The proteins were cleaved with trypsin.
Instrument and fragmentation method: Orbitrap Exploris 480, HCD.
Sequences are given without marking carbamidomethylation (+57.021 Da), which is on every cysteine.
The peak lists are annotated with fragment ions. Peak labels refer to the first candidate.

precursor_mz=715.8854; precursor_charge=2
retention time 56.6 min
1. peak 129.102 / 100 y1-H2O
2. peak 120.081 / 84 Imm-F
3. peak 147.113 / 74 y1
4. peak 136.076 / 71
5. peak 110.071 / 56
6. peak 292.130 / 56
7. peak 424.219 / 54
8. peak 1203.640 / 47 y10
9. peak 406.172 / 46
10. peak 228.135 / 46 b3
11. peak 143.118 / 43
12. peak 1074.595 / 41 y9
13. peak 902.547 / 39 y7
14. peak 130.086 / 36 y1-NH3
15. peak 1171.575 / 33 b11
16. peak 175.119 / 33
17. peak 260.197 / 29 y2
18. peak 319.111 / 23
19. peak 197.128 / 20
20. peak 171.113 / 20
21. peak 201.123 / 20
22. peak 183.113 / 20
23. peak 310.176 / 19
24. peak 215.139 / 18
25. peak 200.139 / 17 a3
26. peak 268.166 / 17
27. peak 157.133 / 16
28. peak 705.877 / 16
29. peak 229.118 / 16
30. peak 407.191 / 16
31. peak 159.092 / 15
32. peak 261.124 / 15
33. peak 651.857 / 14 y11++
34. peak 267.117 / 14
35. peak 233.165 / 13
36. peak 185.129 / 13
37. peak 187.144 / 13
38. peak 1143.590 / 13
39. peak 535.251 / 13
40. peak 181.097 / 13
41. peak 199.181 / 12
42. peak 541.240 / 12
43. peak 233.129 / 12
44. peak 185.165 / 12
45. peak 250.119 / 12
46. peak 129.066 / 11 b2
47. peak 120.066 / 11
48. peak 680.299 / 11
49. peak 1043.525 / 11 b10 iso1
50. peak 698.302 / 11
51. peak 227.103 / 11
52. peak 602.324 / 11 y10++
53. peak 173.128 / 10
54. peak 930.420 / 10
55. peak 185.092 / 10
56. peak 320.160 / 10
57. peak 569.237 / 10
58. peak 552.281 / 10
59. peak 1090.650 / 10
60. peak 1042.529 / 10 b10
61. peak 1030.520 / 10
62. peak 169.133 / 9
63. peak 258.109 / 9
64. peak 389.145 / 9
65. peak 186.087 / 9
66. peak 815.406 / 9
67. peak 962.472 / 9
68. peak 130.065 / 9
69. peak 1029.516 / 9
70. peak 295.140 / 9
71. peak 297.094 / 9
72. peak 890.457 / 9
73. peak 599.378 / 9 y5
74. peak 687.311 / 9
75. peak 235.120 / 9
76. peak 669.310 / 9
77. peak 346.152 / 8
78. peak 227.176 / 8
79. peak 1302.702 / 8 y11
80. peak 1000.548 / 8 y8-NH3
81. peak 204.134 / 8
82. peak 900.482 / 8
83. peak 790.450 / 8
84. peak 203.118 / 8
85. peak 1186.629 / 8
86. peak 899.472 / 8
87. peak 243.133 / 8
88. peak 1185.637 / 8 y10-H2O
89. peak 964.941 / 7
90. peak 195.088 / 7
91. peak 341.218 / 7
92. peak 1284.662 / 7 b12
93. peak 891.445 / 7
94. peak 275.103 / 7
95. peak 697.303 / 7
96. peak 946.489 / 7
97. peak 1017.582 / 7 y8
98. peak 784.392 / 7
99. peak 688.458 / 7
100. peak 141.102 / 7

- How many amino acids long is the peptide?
  Number of residues: 13.

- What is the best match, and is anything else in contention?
  GAVEGDFRPLELK
Reliability: firm

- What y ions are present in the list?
  y1, y2, y5, y7, y8, y9, y10 and y11.

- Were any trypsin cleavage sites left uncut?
  Zero.